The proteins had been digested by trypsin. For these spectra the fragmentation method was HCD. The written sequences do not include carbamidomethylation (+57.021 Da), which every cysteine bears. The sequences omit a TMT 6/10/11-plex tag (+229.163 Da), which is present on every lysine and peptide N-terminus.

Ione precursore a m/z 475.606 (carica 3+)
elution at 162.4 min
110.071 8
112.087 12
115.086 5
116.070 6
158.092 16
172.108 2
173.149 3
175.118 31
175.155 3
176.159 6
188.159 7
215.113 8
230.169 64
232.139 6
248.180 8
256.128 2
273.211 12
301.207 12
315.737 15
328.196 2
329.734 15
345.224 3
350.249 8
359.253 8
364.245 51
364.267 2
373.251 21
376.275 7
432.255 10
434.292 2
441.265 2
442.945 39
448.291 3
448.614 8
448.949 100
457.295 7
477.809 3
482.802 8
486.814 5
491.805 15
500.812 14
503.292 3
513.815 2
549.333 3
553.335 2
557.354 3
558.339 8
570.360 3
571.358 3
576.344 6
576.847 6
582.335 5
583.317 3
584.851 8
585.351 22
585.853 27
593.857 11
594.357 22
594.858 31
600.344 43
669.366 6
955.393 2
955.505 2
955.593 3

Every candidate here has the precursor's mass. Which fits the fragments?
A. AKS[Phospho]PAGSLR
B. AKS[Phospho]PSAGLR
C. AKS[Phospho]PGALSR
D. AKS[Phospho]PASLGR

D, that is, AKS[Phospho]PASLGR.

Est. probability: 0.99
Identified fragments: 230.169 -> tag ion; 364.245 -> b3-H3PO4++; 600.344 -> y6; 442.945 -> p-H3PO4+++; 175.118 -> y1; 158.092 -> y1-NH3; 491.805 -> b6-H3PO4++; 329.734 -> b2++; 301.207 -> b1; 112.087 -> imm(R-NH3); 273.211 -> a1; 432.255 -> y4; 215.113 -> y2-NH3; 232.139 -> y2; 669.366 -> y7-H3PO4; 582.335 -> y6-H2O; 448.291 -> b5-H3PO4++; 503.292 -> y5; 345.224 -> y3; 583.317 -> y6-NH3; 256.128 -> internal PAS; 328.196 -> y3-NH3; 513.815 -> y8-H3PO4++